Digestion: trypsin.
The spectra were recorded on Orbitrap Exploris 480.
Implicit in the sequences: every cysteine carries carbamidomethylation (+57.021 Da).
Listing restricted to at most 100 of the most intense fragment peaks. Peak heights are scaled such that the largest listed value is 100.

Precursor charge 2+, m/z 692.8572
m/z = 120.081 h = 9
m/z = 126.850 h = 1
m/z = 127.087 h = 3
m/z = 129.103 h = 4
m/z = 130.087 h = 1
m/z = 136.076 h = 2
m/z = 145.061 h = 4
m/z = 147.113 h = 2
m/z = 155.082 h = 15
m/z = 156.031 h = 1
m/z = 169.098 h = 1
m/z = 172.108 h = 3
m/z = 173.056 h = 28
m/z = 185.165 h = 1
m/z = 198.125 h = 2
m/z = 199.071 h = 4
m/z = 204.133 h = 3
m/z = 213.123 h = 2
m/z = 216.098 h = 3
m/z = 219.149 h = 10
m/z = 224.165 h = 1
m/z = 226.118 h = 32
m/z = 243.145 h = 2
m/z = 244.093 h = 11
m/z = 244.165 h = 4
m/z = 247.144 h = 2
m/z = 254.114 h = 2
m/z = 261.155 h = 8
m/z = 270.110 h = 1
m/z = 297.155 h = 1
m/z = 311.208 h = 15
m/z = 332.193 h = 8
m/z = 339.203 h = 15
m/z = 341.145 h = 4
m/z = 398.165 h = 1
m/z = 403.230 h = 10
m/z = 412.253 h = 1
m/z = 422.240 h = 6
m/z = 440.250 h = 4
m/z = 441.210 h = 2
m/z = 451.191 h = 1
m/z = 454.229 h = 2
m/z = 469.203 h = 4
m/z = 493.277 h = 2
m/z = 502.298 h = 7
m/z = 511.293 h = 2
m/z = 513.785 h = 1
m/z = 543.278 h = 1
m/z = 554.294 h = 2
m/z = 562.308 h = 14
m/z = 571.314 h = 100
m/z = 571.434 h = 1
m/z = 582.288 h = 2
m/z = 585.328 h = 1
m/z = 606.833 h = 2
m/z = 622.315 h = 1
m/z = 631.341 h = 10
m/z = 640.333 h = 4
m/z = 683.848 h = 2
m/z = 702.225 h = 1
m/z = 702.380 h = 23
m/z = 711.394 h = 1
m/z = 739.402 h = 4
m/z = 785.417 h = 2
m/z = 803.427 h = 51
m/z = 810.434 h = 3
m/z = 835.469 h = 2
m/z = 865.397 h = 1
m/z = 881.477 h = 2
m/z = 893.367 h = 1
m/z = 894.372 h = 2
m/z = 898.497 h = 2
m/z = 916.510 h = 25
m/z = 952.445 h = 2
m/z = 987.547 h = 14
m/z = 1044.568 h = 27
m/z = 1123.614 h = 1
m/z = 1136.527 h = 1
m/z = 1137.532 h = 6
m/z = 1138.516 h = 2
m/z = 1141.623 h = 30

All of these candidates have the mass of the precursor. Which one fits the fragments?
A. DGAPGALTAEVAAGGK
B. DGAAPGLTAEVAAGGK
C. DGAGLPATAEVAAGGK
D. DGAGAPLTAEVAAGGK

Answer: A
Matched b and y ions per candidate: 21 for A, 17 for B, 15 for C and 17 for D.

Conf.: near certain, 99%
Assignments: 147.113 [y1+] | 204.133 [y2+] | 261.155 [y3+] | 332.193 [y4+] | 403.230 [y5+] | 502.298 [y6+] | 631.341 [y7+] | 702.380 [y8+] | 803.427 [y9+] | 916.510 [y10+] | 987.547 [y11+] | 1044.568 [y12+] | 1141.623 [y13+] | 571.314 [y13++] | 606.833 [y14++] | 173.056 [b2+] | 244.093 [b3+] | 341.145 [b4+] | 398.165 [b5+] | 469.203 [b6+] | 582.288 [b7+] | 129.103 [y1-H2O+] | 130.087 [y1-NH3+] | 243.145 [y3-H2O+] | 785.417 [y9-H2O+] | 898.497 [y10-H2O+] | 513.785 [y12-H2O++] | 1123.614 [y13-H2O+] | 562.308 [y13-H2O++] | 451.191 [b6-H2O+] | 865.397 [b10-H2O+] | 145.061 [a2+] | 216.098 [a3+] | 441.210 [a6+] | 554.294 [a7+] | 683.848 [precursor-H2O++] | 127.087 [internal-PG-CO] | 155.082 [internal-PG] | 169.098 [internal-AP] | 226.118 [internal-GAP] | 297.155 [internal-APGA] | 339.203 [internal-PGAL] | 440.250 [internal-PGALT]